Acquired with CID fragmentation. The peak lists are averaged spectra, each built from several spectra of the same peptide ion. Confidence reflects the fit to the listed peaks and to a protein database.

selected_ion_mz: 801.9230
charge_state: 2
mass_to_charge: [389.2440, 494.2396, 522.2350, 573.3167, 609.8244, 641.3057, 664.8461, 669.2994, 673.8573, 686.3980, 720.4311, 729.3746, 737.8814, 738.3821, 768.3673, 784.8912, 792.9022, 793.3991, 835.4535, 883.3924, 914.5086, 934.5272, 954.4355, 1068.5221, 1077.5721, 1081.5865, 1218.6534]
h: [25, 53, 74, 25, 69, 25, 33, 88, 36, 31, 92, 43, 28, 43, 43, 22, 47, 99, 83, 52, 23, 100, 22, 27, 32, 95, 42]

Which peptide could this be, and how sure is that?
GAQQHFVDALFTLR - 99%

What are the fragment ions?
389.2440 [y3]; 494.2396 [a5]; 522.2350 [b5]; 609.8244 [y10²⁺]; 641.3057 [a6]; 664.8461 [y11-H2O²⁺]; 669.2994 [b6]; 673.8573 [y11²⁺]; 720.4311 [y6]; 729.3746 [y12-NH3²⁺]; 737.8814 [y12²⁺]; 738.3821 [y12²⁺ 13C]; 768.3673 [b7]; 792.9022 [precursor-H2O²⁺]; 793.3991 [precursor-NH3²⁺]; 835.4535 [y7]; 883.3924 [b8]; 934.5272 [y8]; 954.4355 [b9]; 1081.5865 [y9]; 1218.6534 [y10]